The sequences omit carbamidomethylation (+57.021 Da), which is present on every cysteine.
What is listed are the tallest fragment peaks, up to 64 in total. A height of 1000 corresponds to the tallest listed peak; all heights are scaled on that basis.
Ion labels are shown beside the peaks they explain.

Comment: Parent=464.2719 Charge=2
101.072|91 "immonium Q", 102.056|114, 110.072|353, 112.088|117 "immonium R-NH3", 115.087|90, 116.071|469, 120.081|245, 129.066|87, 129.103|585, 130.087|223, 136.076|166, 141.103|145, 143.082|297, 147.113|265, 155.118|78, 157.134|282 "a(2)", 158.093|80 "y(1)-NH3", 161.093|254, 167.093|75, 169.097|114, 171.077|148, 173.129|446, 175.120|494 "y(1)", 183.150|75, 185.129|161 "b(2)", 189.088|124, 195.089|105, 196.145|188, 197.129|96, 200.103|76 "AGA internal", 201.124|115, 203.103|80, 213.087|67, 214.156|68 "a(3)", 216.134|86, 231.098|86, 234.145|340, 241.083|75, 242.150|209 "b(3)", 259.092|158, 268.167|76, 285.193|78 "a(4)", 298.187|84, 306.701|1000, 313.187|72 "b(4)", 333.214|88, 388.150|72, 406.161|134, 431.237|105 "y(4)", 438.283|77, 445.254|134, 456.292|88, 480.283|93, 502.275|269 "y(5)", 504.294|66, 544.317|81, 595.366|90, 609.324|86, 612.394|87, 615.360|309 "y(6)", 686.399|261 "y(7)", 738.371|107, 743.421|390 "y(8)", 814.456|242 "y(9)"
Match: IAGALAAQGR
Estimated confidence: 99%
PTMs: none | Theoretical neutral mass: 926.5298 Da | Error: -0.6 ppm | Share of listed intensity explained: 29% | Observed mass: 926.529 Da

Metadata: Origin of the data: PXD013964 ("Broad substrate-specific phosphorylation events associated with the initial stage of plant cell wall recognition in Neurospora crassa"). Origin (species): Neurospora crassa. Recorded for this sample: strain: FGSC 2489; genotype: wild type; medium: Vogel's salts, pre-grown on 2% sucrose; treatment: cellobiose; dose: 0.5%; time: 2 minute. The enzyme used for digestion was trypsin. Data acquired on Q Exactive.